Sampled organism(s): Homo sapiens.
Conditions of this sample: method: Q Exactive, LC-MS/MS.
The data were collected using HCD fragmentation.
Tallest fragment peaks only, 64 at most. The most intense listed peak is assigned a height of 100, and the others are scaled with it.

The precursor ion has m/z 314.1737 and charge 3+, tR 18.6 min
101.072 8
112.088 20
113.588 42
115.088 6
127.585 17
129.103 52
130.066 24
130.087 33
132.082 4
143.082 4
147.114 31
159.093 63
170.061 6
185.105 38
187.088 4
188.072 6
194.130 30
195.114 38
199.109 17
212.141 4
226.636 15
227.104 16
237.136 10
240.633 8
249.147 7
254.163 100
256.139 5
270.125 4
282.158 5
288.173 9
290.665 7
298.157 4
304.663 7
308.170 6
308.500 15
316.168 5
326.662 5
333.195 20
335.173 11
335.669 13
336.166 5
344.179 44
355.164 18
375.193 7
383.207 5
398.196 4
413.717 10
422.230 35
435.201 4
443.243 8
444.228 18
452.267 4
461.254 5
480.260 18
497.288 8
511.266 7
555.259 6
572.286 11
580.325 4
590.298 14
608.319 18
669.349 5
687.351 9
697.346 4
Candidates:
1. PRPEQWK, 0.99
Mods: none
Molecular formula: C43H65N13O11
Monoisotopic mass: 939.4926 Da
Precursor error: +7.0 ppm
Bond coverage: 6 of 6
Precursor neutral mass: 939.499 Da
Fragment assignments: 101.07 -> imm Q | 112.09 -> imm R-NH3 | 127.59 -> b2++ | 129.10 -> y1-H2O+ | 130.09 -> y1-NH3+ | 147.11 -> y1+ | 159.09 -> imm W | 199.11 -> internal PE-CO | 227.10 -> internal PE | 237.14 -> b2-NH3+ | 240.63 -> b4++ | 254.16 -> b2+ | 304.66 -> b5++ | 308.17 -> prec-H2O+++ | 308.50 -> prec-NH3+++ | 316.17 -> y2-NH3+ | 333.20 -> y2+ | 335.17 -> y5-H2O++ | 335.67 -> y5-NH3++ | 344.18 -> y5++ | 355.16 -> internal PEQ | 383.21 -> internal RPE | 413.72 -> y6-NH3++ | 422.23 -> y6++ | 443.24 -> y3-H2O+ | 444.23 -> y3-NH3+ | 452.27 -> a4+ | 461.25 -> y3+ | 480.26 -> b4+ | 511.27 -> internal RPEQ | 572.29 -> y4-H2O+ | 580.33 -> a5+ | 590.30 -> y4+ | 608.32 -> b5+ | 687.35 -> y5+